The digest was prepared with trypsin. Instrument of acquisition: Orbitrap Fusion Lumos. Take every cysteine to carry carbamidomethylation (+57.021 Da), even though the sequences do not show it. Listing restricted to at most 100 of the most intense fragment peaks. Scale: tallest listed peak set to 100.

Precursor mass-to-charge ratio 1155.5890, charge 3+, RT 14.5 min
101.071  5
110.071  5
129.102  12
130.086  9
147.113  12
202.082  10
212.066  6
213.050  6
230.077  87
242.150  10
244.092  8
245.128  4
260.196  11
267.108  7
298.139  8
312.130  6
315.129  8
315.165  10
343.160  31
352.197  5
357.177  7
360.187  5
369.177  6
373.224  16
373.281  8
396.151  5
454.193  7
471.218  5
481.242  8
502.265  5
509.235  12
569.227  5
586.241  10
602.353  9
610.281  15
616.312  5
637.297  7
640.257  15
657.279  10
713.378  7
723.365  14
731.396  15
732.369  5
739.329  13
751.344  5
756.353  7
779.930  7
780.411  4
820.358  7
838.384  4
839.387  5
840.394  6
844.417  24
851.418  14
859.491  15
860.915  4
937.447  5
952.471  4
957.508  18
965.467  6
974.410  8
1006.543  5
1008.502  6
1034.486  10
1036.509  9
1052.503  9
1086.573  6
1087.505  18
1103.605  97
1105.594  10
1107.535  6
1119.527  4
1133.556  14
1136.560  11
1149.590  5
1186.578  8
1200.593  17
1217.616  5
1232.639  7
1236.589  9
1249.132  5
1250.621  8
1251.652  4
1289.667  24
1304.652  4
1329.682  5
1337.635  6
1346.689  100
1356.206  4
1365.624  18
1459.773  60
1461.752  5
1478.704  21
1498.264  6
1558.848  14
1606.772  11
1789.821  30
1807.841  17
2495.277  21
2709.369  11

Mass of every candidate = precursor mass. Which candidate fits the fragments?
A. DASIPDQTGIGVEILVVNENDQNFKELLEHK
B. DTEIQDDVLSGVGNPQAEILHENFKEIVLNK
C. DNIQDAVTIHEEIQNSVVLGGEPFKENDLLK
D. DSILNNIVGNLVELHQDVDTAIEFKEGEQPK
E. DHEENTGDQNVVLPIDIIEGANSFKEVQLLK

The peptide is DNIQDAVTIHEEIQNSVVLGGEPFKENDLLK (C).

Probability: 0.99
Annotation: 1346.689 = y12, 1103.605 = y9, 230.077 = b2, 1459.773 = y13, 343.160 = b3, 1789.821 = b16-18, 1289.667 = y11, 1478.704 = b13, 2495.277 = y22, 1365.624 = b12, 1807.841 = b16, 373.224 = PFK internal, 610.281 = b11-17^2, 731.396 = y6, 859.491 = y7, 640.257 = b6-17, 1558.848 = y14, 739.329 = b7-17, 147.113 = y1, 129.102 = y1-18, 509.235 = IHEE internal, 260.196 = y2, 1606.772 = b14, 2709.369 = y24, 202.082 = a2, 657.279 = b6, 242.150 = IQ internal, 586.241 = b5, 315.165 = a3, 602.353 = y5, 1236.589 = b11, 130.086 = y1-17, 481.242 = TIHE internal, 244.092 = QD internal, 315.129 = QDA internal, 373.281 = y3, 779.930 = y14^2, 756.353 = b7, 267.108 = HE internal, 713.378 = y6-18, 1232.639 = y10, 357.177 = IQD internal, 454.193 = b4-17, 213.050 = b2-17, 1086.573 = y9-17, 212.066 = b2-18, 1107.535 = b10, 1337.635 = a12, 1006.543 = y8, 110.071 = imm H, 1149.590 = parent-18^3, 839.387 = b8-18, 1329.682 = y12-17, 101.071 = imm Q, 396.151 = HEE internal, 569.227 = b5-17, 352.197 = TIH internal, 471.218 = b4, 502.265 = EPFK internal, 616.312 = PFKEN internal, 245.128 = PF internal, 952.471 = b9-18, 860.915 = b15^2